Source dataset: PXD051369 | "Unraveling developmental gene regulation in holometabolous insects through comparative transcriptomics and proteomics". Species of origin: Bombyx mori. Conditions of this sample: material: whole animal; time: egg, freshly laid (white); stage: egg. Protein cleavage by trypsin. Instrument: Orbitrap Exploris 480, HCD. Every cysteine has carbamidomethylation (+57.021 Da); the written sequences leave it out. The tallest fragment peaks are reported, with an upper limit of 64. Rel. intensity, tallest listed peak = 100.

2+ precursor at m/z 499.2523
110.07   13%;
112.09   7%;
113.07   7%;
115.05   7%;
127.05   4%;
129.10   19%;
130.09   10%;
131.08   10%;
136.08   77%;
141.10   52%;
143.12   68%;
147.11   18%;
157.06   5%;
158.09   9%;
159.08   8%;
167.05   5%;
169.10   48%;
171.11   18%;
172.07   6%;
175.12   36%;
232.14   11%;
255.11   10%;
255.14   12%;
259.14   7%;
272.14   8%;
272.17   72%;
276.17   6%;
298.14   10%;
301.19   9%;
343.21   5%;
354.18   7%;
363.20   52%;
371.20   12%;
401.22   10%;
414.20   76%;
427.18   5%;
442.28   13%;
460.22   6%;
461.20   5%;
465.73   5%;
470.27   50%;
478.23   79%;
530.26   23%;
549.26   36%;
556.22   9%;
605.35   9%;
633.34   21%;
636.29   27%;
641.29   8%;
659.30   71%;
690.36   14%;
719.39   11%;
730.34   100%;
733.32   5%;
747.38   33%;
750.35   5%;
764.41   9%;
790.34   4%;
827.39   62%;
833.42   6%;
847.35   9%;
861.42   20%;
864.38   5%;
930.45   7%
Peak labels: 175.12 y1 +R, 272.17 y2 +P, 401.22 y3 +E, 530.26 y4 +E, 659.30 y5 +E, 730.34 y6 +A, 827.39 y7 +P, 414.20 y7++, 171.11 b2 +AV, 158.09 y1-NH3, 255.14 y2-NH3, 641.29 y5-H2O, 143.12 a2, 141.10 int(PA-CO), 169.10 int(PA), 298.14 int(PAE), 427.18 int(PAEE), 112.09 immonium R-NH3
Peptide matches:
1. AVPAEEEPR, probability 0.99
Mods: none; Elemental formula: C42H68N12O16; Theoretical neutral mass: 996.4876 Da; Precursor error: +2.4 ppm; Share of listed intensity explained: 49%; Measured neutral mass: 996.490 Da
Looks chimeric with: DRVVYGGNSADSTR, 3+, precursor 499.57. Ions: 272.14 b2, 276.17 y2, 363.20 y3, 371.20 b3, 470.27 b4, 478.23 y4, 549.26 y5, 633.34 b5, 636.29 y6, 690.36 b6, 747.38 b7, 861.42 b8, 864.38 y9